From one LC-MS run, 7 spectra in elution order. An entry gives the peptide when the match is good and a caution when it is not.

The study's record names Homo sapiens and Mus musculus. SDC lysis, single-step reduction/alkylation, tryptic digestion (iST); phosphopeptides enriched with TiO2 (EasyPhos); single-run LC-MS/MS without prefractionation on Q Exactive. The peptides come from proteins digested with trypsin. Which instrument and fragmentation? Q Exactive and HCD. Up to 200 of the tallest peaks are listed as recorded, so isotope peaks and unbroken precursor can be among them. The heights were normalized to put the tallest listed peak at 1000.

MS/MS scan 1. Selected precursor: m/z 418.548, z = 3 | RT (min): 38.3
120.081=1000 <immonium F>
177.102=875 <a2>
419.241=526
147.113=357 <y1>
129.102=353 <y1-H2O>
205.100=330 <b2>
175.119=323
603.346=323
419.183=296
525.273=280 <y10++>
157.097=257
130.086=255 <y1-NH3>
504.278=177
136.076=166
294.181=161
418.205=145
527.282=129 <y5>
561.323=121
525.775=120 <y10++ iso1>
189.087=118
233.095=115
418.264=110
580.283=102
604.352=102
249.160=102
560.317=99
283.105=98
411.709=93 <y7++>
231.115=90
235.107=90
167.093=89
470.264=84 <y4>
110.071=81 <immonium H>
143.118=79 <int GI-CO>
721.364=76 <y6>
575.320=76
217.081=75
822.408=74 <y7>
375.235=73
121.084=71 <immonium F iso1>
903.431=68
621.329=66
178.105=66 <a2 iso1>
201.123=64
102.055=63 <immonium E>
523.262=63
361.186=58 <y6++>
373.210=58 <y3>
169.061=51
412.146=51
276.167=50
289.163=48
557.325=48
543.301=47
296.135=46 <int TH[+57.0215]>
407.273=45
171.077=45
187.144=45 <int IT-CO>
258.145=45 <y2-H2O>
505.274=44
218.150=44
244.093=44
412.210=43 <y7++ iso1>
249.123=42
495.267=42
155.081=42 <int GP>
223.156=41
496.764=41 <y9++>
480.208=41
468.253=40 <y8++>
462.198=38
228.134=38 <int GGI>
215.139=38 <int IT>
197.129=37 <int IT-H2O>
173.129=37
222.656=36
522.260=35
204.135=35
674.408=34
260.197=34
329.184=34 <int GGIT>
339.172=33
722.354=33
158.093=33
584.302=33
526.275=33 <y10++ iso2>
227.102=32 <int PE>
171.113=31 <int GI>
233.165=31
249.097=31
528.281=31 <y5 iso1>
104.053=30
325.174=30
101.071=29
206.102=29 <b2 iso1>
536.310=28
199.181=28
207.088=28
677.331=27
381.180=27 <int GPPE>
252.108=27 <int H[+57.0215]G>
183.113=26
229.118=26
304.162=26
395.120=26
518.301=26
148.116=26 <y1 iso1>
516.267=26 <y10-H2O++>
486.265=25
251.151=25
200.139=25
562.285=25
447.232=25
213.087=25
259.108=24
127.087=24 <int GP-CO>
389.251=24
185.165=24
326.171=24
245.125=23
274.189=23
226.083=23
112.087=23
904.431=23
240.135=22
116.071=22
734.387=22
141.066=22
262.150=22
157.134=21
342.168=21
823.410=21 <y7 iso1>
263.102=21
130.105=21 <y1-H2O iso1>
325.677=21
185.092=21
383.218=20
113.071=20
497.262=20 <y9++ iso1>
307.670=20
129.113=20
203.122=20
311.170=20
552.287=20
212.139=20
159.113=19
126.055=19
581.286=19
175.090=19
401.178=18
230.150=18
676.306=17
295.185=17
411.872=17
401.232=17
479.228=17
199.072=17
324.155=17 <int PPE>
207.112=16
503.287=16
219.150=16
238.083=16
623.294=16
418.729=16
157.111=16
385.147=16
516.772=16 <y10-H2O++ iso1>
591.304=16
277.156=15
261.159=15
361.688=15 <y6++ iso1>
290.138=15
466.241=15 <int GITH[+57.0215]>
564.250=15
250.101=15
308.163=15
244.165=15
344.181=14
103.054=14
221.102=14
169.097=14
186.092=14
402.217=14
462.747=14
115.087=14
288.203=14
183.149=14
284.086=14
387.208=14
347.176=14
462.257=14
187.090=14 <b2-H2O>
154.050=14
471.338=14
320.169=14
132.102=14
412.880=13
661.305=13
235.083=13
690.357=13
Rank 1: GFGGITH[+57.0215]GPPEK
ID confidence: 0.75
Lower-ranked matches: none

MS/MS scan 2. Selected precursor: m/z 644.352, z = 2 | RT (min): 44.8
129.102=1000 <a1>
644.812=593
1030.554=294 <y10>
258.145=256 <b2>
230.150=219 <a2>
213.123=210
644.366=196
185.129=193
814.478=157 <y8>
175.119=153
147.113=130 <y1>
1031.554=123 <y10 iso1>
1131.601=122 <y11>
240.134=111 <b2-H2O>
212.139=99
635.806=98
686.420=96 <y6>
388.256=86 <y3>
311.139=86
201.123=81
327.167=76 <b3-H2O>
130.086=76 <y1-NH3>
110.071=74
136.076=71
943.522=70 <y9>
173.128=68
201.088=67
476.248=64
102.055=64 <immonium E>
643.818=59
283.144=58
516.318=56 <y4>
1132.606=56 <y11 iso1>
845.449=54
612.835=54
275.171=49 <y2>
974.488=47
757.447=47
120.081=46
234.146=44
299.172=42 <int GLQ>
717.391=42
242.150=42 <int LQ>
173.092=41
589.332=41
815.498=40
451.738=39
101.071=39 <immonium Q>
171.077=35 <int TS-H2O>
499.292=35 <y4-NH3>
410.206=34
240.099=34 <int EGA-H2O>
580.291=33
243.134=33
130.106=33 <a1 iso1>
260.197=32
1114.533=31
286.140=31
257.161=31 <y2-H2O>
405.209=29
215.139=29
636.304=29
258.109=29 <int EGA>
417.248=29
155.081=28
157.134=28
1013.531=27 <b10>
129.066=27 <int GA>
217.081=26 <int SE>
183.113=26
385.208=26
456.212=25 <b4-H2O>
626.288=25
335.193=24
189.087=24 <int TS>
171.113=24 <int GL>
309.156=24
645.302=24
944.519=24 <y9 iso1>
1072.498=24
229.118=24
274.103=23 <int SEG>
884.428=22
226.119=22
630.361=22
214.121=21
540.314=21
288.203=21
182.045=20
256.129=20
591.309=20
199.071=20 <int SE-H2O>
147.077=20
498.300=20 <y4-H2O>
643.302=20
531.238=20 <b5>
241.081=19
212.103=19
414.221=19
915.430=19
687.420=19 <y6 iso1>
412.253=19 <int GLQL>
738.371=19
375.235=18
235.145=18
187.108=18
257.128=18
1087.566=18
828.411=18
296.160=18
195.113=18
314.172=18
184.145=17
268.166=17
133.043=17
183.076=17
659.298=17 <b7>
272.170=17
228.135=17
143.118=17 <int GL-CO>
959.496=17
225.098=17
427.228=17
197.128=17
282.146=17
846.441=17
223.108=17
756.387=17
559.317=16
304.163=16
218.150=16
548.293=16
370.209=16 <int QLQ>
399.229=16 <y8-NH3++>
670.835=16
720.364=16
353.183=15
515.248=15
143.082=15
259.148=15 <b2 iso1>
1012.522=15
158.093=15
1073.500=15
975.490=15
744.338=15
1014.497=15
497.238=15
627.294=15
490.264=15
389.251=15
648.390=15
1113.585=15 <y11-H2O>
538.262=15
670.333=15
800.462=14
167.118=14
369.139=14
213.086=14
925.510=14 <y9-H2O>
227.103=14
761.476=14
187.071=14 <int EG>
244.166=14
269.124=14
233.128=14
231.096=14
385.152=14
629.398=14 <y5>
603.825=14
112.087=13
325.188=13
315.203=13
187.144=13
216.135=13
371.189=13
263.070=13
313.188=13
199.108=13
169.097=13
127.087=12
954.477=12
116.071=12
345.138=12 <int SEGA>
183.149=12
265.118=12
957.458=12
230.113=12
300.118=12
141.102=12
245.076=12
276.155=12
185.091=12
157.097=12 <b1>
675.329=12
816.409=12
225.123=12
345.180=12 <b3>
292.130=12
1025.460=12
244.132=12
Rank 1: [+57.0215]-VTSEGAGLQLQK
ID confidence: 0.70
Lower-ranked matches: none

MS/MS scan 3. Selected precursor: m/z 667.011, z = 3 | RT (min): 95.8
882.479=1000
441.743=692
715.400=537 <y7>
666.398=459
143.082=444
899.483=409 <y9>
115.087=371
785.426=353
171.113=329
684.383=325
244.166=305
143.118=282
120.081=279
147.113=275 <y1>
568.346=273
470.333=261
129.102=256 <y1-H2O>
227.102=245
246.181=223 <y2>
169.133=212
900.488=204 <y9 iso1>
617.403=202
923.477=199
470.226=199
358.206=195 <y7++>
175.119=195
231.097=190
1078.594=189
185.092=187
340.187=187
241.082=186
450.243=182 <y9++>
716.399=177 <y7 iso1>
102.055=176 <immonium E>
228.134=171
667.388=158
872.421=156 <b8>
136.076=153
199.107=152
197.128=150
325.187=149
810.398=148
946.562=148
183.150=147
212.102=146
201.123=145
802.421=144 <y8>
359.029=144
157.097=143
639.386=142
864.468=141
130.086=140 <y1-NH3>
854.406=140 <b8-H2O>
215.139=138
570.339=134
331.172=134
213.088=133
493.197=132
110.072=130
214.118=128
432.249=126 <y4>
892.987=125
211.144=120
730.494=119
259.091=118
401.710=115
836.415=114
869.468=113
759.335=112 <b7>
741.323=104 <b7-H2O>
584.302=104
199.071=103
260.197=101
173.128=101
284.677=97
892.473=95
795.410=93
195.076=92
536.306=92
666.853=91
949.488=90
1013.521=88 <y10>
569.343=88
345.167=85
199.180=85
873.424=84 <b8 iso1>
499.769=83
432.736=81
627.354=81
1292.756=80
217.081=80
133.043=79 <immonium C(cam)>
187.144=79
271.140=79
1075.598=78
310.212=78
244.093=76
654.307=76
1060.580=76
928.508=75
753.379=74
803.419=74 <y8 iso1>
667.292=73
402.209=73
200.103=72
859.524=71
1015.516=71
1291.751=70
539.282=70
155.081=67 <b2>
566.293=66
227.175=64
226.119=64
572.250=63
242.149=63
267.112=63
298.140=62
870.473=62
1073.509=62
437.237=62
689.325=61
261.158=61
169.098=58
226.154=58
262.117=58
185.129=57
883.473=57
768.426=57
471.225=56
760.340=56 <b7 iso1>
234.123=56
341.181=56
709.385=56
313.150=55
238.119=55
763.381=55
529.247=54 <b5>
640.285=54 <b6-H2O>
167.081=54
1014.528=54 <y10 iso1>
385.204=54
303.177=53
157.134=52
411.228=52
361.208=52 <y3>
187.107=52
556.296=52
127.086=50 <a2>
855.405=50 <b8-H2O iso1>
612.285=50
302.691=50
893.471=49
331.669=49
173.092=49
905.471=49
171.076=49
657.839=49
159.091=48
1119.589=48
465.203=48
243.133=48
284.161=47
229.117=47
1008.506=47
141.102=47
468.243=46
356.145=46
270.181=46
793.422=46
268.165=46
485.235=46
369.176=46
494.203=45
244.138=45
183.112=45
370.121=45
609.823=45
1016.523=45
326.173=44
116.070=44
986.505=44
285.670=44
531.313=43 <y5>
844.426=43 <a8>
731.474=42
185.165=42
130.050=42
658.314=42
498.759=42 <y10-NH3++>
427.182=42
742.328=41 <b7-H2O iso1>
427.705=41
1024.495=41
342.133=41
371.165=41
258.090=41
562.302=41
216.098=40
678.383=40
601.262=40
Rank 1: GPC[+57.0215]TLETLINPSPSVADVK selected as M+1
ID confidence: 0.95
Lower-ranked matches: none
Modified residues: carbamidomethylation on C3
Elemental formula: C86H144N22O30S
Source protein: Ral GTPase-activating protein subunit alpha-2 (RALGAPA2, Q2PPJ7)

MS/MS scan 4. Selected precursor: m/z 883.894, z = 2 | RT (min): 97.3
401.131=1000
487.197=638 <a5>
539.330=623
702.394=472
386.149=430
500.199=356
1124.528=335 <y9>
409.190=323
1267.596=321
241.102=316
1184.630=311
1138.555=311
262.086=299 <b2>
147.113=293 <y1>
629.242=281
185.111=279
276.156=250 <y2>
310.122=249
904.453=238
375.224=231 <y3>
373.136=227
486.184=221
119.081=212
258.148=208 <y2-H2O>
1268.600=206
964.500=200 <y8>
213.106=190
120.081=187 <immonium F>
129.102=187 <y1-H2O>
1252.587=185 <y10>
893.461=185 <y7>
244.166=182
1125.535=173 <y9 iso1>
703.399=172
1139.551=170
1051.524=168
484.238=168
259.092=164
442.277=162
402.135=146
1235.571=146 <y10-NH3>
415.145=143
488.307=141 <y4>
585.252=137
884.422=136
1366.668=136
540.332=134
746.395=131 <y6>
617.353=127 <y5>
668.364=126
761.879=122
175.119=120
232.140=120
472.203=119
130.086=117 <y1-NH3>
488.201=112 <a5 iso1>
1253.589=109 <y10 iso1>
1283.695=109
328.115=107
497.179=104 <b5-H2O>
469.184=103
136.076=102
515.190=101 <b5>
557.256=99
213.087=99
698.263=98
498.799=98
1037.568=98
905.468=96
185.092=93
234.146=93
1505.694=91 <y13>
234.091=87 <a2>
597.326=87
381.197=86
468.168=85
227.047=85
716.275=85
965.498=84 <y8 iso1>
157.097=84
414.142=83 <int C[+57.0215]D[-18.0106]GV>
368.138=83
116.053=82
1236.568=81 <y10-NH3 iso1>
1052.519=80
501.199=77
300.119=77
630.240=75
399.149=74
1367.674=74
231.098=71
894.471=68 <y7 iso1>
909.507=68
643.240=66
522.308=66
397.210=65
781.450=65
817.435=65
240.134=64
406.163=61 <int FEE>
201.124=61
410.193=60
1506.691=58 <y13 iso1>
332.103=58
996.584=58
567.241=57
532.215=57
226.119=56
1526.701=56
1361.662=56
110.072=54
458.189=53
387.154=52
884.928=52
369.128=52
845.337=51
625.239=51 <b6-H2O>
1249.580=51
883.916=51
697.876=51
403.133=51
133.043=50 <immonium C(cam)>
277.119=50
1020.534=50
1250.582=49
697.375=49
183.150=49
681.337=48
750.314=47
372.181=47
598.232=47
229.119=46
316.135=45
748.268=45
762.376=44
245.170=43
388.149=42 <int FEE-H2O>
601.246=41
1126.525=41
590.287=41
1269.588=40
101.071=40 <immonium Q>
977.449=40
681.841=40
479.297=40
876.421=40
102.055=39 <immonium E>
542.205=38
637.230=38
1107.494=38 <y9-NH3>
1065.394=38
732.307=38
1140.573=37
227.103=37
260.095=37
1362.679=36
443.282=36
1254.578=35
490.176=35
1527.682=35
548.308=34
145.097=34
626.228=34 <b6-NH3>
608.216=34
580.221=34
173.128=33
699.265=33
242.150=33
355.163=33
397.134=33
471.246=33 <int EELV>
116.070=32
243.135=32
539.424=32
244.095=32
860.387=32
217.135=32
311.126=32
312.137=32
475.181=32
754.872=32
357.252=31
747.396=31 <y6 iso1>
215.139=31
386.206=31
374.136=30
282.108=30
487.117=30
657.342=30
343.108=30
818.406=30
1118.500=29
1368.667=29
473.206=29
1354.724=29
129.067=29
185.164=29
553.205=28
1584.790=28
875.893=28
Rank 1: TC[+57.0215]D[-18.0106]GVQC[+57.0215]AFEELVEK
ID confidence: 0.85
Lower-ranked matches: none
Modified residues: carbamidomethylation on C2, dehydration on D3 and carbamidomethylation on C7
Elemental formula: C74H115N19O27S2

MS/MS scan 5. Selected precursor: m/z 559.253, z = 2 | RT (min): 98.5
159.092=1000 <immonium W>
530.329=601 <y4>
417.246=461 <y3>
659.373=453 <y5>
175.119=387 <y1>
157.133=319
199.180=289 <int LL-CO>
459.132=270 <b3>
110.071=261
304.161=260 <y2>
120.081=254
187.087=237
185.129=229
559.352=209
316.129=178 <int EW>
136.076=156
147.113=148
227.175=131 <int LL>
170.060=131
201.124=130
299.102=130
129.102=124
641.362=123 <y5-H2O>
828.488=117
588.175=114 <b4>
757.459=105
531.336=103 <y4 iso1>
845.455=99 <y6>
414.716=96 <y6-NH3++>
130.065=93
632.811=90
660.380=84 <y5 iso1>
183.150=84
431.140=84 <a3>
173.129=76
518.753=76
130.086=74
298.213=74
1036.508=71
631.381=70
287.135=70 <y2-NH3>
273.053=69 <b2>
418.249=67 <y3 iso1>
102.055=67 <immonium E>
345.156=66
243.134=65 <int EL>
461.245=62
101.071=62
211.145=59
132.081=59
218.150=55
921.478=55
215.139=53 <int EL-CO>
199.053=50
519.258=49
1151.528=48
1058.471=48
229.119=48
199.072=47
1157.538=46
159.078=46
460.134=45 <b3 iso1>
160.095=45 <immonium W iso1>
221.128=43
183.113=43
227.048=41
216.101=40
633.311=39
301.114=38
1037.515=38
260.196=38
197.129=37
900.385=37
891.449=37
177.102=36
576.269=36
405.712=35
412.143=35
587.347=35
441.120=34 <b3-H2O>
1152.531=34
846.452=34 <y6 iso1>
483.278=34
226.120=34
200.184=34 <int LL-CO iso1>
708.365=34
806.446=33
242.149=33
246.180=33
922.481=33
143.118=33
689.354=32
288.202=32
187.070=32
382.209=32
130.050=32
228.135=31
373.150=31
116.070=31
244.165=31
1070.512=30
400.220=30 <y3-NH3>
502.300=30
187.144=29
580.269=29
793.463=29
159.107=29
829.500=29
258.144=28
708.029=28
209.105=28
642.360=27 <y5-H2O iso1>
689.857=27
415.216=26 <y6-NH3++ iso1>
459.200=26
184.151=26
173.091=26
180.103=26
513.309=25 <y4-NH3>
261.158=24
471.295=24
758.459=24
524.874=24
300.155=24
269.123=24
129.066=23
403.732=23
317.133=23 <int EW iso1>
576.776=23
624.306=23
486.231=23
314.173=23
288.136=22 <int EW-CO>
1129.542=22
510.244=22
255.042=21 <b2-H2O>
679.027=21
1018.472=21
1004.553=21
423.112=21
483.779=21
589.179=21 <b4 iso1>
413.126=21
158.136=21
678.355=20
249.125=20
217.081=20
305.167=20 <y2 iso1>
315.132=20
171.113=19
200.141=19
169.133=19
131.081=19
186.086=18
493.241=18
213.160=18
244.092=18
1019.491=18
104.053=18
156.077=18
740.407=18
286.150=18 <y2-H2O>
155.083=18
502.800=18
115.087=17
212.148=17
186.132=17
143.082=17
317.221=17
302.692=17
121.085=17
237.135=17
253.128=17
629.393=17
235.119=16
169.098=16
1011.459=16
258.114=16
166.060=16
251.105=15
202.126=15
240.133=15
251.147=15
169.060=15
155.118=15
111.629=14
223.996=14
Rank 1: C[+39.9949]EWELLER
ID confidence: 0.75
Lower-ranked matches: none

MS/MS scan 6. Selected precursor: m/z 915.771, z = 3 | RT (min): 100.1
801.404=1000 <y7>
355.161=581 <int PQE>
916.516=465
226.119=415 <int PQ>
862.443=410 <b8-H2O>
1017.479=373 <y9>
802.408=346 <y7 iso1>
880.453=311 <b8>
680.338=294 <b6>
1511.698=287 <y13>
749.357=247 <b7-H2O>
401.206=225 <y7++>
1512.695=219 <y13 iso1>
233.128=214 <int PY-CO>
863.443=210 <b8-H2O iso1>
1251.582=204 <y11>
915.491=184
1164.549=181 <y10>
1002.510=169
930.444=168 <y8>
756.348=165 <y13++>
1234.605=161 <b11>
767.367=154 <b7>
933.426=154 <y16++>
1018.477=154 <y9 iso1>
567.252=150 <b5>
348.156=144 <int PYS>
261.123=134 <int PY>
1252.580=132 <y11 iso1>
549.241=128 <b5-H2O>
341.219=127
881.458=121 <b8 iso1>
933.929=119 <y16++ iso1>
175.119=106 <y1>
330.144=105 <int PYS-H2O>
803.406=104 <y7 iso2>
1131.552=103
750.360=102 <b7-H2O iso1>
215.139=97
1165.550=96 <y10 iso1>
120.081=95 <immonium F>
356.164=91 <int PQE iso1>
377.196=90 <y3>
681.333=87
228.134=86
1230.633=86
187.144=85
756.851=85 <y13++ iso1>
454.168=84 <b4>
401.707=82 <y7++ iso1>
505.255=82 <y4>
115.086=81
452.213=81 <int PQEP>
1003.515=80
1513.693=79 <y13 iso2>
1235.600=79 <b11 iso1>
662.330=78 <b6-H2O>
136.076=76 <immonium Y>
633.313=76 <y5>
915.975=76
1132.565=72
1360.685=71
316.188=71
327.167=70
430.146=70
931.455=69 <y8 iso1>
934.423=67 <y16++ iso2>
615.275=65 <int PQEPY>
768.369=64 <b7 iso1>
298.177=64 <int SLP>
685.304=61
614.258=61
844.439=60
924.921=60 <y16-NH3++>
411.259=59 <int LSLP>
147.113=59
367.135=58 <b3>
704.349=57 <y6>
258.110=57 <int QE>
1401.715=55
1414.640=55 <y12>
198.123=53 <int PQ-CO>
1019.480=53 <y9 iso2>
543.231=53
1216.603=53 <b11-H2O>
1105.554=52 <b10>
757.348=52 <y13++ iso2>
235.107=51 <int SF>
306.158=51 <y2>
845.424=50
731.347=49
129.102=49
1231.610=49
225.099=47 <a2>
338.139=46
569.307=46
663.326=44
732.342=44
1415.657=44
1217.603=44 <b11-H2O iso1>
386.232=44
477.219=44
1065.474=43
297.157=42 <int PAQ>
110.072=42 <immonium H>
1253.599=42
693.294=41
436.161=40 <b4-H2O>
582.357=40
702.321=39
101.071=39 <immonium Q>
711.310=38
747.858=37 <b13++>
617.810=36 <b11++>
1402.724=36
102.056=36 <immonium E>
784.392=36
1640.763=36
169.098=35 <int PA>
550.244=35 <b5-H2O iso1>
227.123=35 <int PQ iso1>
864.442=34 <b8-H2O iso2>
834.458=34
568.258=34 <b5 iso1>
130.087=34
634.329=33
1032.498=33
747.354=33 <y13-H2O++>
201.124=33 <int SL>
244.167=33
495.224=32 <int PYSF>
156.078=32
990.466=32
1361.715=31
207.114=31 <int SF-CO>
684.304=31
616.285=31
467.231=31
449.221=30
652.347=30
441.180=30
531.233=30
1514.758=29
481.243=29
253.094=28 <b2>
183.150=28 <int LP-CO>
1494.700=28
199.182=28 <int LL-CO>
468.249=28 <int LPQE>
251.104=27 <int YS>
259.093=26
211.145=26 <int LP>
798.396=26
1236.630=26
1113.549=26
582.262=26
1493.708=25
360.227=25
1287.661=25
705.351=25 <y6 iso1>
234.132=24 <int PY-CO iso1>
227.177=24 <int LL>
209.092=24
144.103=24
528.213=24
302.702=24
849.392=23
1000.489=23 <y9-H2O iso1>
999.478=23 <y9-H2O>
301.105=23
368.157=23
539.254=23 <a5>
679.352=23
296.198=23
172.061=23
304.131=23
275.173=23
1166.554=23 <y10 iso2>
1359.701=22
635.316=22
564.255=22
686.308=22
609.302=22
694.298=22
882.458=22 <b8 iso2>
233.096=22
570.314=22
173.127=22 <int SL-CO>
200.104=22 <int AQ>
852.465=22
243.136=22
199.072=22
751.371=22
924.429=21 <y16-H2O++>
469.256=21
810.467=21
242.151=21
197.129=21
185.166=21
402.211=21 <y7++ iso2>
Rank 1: N[+0.9840]HNSLLSLPQEPYSFSEPAQQAMR
ID confidence: 0.90
Lower-ranked matches: NHN[+0.9840]SLLSLPQEPYSFSEPAQQAMR, 0.05
Modified residues: deamidation on N1
Elemental formula: C119H181N33O40S
Source protein: Lysosomal alpha-glucosidase (GAA, P10253)

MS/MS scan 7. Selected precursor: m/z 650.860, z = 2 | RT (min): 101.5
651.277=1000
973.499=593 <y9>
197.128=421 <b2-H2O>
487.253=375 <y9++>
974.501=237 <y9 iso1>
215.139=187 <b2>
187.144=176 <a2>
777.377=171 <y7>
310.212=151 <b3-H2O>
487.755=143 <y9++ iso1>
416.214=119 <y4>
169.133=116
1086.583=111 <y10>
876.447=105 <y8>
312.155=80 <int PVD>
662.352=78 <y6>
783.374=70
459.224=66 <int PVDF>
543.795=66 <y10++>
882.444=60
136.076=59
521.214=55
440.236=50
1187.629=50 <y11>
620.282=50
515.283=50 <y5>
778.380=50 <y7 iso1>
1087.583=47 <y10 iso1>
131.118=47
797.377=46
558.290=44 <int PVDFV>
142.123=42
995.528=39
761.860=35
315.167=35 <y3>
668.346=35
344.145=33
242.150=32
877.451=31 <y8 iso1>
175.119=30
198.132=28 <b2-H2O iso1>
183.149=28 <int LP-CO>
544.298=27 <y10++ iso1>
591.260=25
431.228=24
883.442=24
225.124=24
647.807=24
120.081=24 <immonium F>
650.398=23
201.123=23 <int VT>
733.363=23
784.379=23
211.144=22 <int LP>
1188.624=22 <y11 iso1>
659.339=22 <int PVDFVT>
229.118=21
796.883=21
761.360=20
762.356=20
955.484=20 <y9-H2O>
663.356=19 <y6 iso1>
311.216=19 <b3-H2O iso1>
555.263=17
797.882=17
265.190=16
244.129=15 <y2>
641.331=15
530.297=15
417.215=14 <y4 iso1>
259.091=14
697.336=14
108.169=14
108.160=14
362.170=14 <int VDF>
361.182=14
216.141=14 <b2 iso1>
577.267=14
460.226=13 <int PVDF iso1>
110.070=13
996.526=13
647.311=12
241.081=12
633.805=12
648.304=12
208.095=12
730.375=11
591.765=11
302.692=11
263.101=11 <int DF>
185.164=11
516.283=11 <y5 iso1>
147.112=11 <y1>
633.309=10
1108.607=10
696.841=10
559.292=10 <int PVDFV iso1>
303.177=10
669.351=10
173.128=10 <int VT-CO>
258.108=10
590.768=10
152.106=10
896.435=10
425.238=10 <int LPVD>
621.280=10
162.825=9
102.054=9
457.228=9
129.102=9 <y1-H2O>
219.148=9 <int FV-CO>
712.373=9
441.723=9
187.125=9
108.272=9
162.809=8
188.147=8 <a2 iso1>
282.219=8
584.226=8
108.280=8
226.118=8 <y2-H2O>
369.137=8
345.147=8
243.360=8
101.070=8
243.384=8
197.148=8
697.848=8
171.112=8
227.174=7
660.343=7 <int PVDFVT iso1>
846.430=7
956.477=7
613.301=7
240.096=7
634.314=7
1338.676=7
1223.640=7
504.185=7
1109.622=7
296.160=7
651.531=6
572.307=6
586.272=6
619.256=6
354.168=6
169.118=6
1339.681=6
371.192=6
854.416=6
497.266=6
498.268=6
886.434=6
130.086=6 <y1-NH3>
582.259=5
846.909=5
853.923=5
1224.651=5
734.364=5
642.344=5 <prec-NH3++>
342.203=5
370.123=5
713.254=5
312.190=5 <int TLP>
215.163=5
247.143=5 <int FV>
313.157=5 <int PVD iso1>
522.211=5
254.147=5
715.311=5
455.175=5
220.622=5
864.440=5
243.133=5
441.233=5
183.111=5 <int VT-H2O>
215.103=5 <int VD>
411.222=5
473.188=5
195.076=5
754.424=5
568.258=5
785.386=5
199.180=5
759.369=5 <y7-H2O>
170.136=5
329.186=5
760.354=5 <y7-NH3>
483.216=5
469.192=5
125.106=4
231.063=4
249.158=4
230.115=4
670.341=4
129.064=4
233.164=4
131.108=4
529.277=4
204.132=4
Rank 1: ITLPVDFVTAD[-18.0106]K
ID confidence: 0.90
Lower-ranked matches: none
Modified residues: dehydration on D11
Elemental formula: C61H97N13O18